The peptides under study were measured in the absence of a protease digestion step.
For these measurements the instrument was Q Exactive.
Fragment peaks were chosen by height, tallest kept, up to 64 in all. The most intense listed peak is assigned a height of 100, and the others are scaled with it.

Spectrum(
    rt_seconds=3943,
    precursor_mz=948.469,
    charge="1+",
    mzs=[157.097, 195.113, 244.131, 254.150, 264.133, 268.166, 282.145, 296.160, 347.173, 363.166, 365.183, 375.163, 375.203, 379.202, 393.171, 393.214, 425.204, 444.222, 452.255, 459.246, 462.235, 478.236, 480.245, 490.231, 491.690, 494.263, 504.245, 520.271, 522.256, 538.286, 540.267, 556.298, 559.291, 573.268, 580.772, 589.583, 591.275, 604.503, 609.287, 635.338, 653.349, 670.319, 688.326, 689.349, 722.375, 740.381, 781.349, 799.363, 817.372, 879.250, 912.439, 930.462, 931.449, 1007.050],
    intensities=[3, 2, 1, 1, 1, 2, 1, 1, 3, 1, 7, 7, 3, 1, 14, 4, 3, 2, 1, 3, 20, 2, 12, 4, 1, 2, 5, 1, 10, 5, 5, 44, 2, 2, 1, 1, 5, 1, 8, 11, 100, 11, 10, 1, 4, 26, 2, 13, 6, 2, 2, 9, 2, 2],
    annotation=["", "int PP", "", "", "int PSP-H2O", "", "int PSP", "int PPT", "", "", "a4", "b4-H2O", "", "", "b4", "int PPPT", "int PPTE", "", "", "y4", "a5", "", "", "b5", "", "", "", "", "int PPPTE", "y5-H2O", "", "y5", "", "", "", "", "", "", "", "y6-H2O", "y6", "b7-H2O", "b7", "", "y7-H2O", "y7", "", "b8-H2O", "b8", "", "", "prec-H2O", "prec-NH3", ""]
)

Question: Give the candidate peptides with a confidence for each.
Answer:
* (pyro)-QPSPPPTEL (prob. 0.99)

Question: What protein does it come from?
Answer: G-protein coupled receptor 157 (GPR157, Q5UAW9), residues 2 to 10.